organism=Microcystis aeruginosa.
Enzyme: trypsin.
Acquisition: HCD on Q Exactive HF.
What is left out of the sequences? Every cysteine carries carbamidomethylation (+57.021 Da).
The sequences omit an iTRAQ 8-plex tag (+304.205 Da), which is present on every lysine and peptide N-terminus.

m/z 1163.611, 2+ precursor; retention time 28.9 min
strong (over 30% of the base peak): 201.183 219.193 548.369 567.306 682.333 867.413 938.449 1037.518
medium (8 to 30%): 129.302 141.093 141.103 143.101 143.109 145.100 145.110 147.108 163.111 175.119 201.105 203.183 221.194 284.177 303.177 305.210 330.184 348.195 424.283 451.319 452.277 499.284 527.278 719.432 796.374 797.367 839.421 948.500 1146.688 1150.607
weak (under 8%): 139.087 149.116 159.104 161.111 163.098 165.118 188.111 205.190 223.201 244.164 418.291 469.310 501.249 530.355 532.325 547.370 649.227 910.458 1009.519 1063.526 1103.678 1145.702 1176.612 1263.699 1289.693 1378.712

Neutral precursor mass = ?
2325.207 Da, which is the difference m/z − 1.00728 multiplied by 2.

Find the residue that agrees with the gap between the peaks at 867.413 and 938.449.
The gap is 71.036, which matches alanine (A), residue mass 71.037.

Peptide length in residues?
A total of 16 residues.

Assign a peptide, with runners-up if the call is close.
FDDNAAVIIN(deam)NDGNPK
Assignment confidence: 99%

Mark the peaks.
305.210 cleaved tag | 424.283 a1 | 451.319 y1 | 452.277 b1 | 530.355 y2-H2O | 548.369 y2 | 567.306 b2 | 682.333 b3 | 719.432 y4 | 796.374 b4 | 839.421 a5 | 867.413 b5 | 910.458 a6 | 938.449 b6 | 948.500 y6 | 1009.519 a7 | 1037.518 b7 | 1063.526 y7 | 1150.607 b8 | 1176.612 y8 | 1289.693 y9 | 1378.712 b10